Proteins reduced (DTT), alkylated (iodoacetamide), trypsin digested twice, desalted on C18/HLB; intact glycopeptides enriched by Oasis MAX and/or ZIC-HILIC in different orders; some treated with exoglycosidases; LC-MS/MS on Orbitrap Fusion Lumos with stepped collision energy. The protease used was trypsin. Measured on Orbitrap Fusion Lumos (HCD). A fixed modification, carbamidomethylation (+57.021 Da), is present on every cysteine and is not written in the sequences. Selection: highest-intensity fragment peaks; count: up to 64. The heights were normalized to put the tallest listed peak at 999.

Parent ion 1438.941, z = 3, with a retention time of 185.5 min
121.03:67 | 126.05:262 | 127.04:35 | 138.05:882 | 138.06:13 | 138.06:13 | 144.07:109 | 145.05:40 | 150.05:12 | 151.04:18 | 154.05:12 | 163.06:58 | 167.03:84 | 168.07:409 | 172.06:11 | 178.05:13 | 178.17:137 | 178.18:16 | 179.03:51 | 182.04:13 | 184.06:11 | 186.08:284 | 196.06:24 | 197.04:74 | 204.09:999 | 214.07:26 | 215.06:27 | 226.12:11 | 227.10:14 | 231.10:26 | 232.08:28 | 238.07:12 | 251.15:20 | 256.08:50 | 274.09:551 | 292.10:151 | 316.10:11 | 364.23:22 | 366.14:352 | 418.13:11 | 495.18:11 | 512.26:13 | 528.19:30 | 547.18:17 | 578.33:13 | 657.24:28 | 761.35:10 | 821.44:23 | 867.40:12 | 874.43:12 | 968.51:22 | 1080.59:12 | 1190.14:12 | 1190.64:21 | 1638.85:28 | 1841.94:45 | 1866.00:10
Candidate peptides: unidentified